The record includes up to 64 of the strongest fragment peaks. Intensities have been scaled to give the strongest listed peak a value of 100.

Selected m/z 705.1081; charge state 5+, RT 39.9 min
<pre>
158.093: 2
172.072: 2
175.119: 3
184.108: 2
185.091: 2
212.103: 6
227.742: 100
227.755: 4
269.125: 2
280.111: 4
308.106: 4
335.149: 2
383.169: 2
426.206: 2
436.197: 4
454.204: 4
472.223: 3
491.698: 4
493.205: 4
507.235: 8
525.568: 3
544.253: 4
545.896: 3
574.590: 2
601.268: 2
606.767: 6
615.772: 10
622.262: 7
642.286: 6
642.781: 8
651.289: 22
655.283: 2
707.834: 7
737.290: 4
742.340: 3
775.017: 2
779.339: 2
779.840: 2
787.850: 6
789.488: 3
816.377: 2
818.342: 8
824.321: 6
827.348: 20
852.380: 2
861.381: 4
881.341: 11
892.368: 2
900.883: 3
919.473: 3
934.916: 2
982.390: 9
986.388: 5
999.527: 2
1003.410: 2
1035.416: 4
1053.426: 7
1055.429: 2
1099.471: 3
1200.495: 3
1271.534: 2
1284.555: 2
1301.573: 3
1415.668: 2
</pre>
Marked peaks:
175.12	y1
335.15	y2
436.20	y3
507.24	y4
622.26	y5
737.29	y6
824.32	y7
881.34	y8
982.39	y9
491.70	y9^2+
1053.43	y10
1200.50	y11
1271.53	y12
827.35	y16^2+
900.88	y17^2+
1003.41	b9
615.77	b11^2+
1301.57	b12
651.29	b12^2+
707.83	b13^2+
787.85	b14^2+
861.38	b15^2+
934.92	b16^2+
158.09	y1-NH3
1035.42	y10-H2O
818.34	y16-H2O^2+
892.37	y17-NH3^2+
212.10	b2-H2O
655.28	b6-NH3
986.39	b9-NH3
493.21	b9-H2O^2+
1099.47	b10-NH3
606.77	b11-H2O^2+
1284.56	b12-NH3
642.29	b12-H2O^2+
642.78	b12-NH3^2+
779.34	b14-NH3^2+
852.38	b15-H2O^2+
172.07	NG internal
269.13	PNG internal
280.11	C(+57.02)F-CO internal
308.11	C(+57.02)F internal
383.17	PNGN internal
454.20	PNGNA internal
601.27	PNGNAF internal
779.84	b14-NH3^2+ M+1
Likeliest peptide: QTFTGHESDINAIC(+57.02)FFPNGNAFATGSDDATC(+57.02)R
Match probability: 0.99
Theoretical neutral mass: 3520.5048 Da
Mass error: -0.2 ppm
Share of listed intensity explained: 62%
Cleavages seen: 19 of 31
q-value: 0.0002
Measured neutral mass: 3520.504 Da
Order taken from the database: Q1-D9, I10-N11, P17-N20

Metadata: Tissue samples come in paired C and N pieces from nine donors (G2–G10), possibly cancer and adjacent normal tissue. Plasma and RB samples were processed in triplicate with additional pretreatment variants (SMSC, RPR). Proteins were digested with trypsin. The fragments were produced by HCD.